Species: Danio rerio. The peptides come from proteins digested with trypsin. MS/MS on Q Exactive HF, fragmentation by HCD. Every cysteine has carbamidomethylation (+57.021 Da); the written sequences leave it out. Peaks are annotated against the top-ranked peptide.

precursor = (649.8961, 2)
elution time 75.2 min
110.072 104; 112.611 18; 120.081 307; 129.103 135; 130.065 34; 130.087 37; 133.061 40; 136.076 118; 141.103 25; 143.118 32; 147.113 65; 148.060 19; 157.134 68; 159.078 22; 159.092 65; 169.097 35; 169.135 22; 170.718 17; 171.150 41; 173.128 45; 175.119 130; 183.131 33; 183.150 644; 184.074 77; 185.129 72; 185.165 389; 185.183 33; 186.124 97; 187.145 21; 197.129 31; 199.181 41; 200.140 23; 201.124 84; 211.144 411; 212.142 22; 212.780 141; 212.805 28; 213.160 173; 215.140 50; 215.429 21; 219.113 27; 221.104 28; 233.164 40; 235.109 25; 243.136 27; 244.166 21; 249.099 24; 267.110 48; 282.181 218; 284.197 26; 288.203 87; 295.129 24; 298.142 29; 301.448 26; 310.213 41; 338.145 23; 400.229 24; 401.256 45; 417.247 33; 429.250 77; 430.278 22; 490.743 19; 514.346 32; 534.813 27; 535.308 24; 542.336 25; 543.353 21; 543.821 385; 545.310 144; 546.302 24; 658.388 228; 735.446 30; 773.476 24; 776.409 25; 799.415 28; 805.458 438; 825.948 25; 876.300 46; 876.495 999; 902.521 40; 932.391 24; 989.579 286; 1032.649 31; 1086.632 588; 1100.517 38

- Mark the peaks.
  175.12 [y1 +R], 288.20 [y2 +L], 417.25 [y3 +E], 545.31 [y4 +Q], 658.39 [y5 +L], 805.46 [y6 +F], 876.50 [y7 +A], 989.58 [y8 +L], 1086.63 [y9 +P], 543.82 [y9++], 213.16 [b2 +VL], 310.21 [b3 +P], 534.81 [y9-H2O++], 535.31 [y9-NH3++], 185.17 [a2], 157.13 [int(LA-CO)], 183.15 [int(LP-CO)], 185.13 [int(LA)], 211.14 [int(LP)], 215.14 [int(EL-CO)], 219.11 [int(AF)], 243.14 [int(EL)], 282.18 [int(PLA)], 429.25 [int(PLAF)], 542.34 [int(PLAFL)], 120.08 [immonium F]

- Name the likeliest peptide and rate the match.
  {"VLPLAFLQELR": 0.99}

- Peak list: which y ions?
  y1, y2, y3, y4, y5, y6, y7, y8 and y9.

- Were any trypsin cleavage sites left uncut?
  No missed cleavages.

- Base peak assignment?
  The peak at m/z 876.495 is the ion y7, which here means the last 7 residues (AFLQELR), charge 1+.